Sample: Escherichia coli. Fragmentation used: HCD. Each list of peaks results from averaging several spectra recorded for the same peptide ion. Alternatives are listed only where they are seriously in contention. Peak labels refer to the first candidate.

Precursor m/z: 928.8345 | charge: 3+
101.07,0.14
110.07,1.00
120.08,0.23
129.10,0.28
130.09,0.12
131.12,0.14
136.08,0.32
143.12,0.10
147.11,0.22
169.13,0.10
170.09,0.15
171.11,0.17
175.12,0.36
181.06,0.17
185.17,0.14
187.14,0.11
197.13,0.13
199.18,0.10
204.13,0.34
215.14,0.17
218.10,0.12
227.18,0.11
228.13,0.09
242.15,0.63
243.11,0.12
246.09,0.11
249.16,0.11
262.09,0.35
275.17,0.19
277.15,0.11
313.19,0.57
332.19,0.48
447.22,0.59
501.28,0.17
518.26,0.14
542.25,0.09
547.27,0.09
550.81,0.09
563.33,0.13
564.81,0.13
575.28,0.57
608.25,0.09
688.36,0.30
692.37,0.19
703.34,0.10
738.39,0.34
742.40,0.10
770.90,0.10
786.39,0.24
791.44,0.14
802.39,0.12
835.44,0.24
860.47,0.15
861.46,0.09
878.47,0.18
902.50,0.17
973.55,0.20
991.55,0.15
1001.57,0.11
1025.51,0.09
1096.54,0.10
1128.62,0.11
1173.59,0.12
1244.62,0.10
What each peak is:
* 110.07 = H immonium
* 242.15 = b2
* 447.22 = y5
* 313.19 = b3
* 575.28 = y7
* 332.19 = y4
* 204.13 = y2
* 688.36 = y8
* 129.10 = y1-H2O
* 147.11 = y1
* 973.55 = b9-H2O
* 275.17 = y3
* 692.37 = b6
* 878.47 = b8
* 902.50 = y10
* 171.11 = int IG
* 215.14 = int TL
* 991.55 = b9
* 860.47 = b8-H2O
* 518.26 = y6
* 791.44 = b7
* 101.07 = Q immonium
* 564.81 = b10²⁺
* 197.13 = int TL-H2O
* 563.33 = b5
* 130.09 = y1-NH3
* 187.14 = int TL-CO
* 227.18 = int LI
* 1128.62 = b10
* 1001.57 = y11
* 143.12 = int IG-CO
* 199.18 = int LI-CO
* 861.46 = b8-H2O isotope
Peptide call: IQALHEVSLHIN[Deamidated]QGEIVTLIGAN[Deamidated]GAGK (prob. 0.99)
Mods: deamidation on N12 and deamidation on N23 | Theoretical neutral mass: 2783.4818 Da | Cleavages seen: 18 of 26 | From protein: High-affinity branched-chain amino acid transport ATP-binding protein LivF (livF, P22731) | Order not shown by the fragments: I1-Q2, L4-H5, I11-I16, T18-L19